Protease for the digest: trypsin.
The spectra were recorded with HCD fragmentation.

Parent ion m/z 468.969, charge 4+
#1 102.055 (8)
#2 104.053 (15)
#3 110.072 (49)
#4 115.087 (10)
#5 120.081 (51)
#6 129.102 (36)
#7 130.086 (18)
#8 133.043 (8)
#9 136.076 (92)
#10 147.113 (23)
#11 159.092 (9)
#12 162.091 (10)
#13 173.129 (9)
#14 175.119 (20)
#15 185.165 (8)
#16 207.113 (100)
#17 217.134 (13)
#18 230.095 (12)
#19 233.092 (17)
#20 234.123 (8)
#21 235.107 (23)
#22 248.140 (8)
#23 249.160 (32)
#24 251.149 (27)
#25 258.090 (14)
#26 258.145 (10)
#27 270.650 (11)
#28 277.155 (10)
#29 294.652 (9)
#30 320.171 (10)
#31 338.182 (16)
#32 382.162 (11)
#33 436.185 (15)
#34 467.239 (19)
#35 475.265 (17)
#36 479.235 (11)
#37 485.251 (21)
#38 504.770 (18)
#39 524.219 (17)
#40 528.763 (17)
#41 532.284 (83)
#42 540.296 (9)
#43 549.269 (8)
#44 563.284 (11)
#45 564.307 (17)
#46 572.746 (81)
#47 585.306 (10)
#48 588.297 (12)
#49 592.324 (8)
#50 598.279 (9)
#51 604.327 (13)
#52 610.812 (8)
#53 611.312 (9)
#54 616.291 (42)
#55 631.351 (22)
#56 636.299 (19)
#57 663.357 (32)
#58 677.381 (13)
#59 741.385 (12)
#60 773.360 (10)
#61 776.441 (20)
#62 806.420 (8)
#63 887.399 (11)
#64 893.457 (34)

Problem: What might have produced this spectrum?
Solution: LHSFMLPC[+57.0215]NHSLC[+57.0215]EK [99%]

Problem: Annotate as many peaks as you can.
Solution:
- 147.113: y1+
- 436.185: y3+
- 549.269: y4+
- 636.299: y5+
- 773.360: y6+
- 887.399: y7+
- 524.219: y8++
- 572.746: y9++
- 251.149: b2+
- 338.182: b3+
- 485.251: b4+
- 616.291: b5+
- 129.102: y1-H2O+
- 130.086: y1-NH3+
- 258.145: y2-H2O+
- 320.171: b3-H2O+
- 467.239: b4-H2O+
- 234.123: b4-H2O++
- 598.279: b5-H2O+
- 588.297: a5+
- 479.235: int SFML
- 102.055: immonium E
- 104.053: immonium M
- 110.072: immonium H
- 120.081: immonium F
- 133.043: immonium C(cam)

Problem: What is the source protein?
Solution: Tripartite motif-containing protein 42 (TRIM42, Q8IWZ5), residues 154 to 168.

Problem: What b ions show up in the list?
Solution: b2, b3, b4 and b5.

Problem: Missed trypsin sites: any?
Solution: None.